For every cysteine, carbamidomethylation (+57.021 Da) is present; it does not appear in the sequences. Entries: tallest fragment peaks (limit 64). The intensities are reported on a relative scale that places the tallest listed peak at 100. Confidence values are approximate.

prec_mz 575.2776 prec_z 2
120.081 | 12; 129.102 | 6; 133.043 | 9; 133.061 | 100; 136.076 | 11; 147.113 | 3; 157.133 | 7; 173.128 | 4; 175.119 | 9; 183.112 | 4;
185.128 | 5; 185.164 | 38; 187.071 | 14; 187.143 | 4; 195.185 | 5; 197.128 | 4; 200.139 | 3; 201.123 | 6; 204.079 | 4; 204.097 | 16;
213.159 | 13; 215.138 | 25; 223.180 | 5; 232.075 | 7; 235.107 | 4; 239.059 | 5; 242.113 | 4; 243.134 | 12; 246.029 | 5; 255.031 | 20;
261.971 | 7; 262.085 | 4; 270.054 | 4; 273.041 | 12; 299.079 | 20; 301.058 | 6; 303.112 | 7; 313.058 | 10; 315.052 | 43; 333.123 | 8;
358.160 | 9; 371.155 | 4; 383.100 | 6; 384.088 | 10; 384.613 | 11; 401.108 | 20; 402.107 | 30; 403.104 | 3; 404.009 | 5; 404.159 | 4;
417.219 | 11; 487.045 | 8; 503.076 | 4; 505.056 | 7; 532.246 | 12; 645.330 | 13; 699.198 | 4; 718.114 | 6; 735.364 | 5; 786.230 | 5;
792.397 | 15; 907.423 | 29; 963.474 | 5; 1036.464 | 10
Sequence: LEDFLDNQR, very high, 99%
Modified residues: none; Matched intensity: 22%; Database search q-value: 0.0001; Organism: Homo sapiens; Observed mass: 1148.541 Da; Residues whose order the peaks leave open: N7-Q8
Interpreted peaks:
120.08,imm. F
175.12,y1
215.14,a2
243.13,b2
358.16,b3
417.22,y3
532.25,y4
645.33,y5
792.40,y6
907.42,y7
1036.46,y8

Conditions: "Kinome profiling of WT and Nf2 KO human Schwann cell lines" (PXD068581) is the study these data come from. The analysed material came from Homo sapiens. Sample details: strain: hTERT ipn02.3 2lambda Schwann cell line; material: cultured Schwann cells; genotype: NF2 knockout; clone: NF2 knockout clone 3; medium: DMEM with 10% fetal bovine serum; extract: multiplexed kinase inhibitor bead (MIB) enrichment. enzyme=trypsin. The fragmentation method was HCD, and the measurements were made on Q Exactive HF.